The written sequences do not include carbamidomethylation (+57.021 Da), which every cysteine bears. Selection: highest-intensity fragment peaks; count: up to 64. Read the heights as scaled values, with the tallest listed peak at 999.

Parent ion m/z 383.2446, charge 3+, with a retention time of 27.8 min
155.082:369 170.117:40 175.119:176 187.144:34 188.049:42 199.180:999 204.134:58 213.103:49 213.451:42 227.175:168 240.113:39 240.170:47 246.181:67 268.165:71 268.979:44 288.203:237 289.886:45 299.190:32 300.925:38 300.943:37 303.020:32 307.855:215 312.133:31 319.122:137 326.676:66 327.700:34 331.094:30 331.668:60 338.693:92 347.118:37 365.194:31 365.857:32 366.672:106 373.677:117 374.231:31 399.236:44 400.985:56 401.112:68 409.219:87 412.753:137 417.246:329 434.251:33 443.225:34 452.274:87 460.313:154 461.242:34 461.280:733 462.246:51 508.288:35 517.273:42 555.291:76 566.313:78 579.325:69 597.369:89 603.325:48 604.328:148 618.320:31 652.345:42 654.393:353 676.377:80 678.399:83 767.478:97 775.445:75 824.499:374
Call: LIPGIGHK[hydroxyisobutyryl]VK
Chance of being right: 0.90
Next best: none
Molecular formula: C54H94N14O13; Monoisotopic mass: 1146.7125 Da; Share of listed intensity explained: 58%; Measured neutral mass: 1146.712 Da; Residues the ladder does not order: V9-K10
Fragment annotation:
155.082 369 int PG
170.117 40 ?
175.119 176 ?
187.144 34 ?
188.049 42 ?
199.180 999 a2
204.134 58 ?
213.103 49 ?
213.451 42 ?
227.175 168 b2
240.113 39 ?
240.170 47 ?
246.181 67 y2
268.165 71 int IPG
268.979 44 ?
288.203 237 ?
289.886 45 ?
299.190 32 y4++
300.925 38 ?
300.943 37 ?
303.020 32 ?
307.855 215 y8+++
312.133 31 ?
319.122 137 ?
326.676 66 ?
327.700 34 y5++
331.094 30 ?
331.668 60 ?
338.693 92 ?
347.118 37 ?
365.194 31 int GIGH
365.857 32 ?
366.672 106 ?
373.677 117 ?
374.231 31 ?
399.236 44 ?
400.985 56 ?
401.112 68 ?
409.219 87 int GHK[hydroxyisobutyryl]
412.753 137 y7++
417.246 329 ?
434.251 33 ?
443.225 34 ?
452.274 87 ?
460.313 154 y3
461.242 34 ?
461.280 733 y8++
462.246 51 int PGIGH
508.288 35 int GHK[hydroxyisobutyryl]V
517.273 42 ?
555.291 76 ?
566.313 78 ?
579.325 69 ?
597.369 89 y4
603.325 48 ?
604.328 148 ?
618.320 31 ?
652.345 42 ?
654.393 353 y5
676.377 80 int PGIGHK[hydroxyisobutyryl]
678.399 83 ?
767.478 97 y6
775.445 75 ?
824.499 374 y7

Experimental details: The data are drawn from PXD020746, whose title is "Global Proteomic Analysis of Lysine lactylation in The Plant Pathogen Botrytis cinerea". Experimental condition: organism: Botrytis cinerea; strain: B05.10; material: mycelium; genotype: wild type; medium: YEPD; extract: anti-lactyllysine enriched tryptic peptides. The proteins had been digested by trypsin. How were the spectra acquired? On Q Exactive HF, using HCD.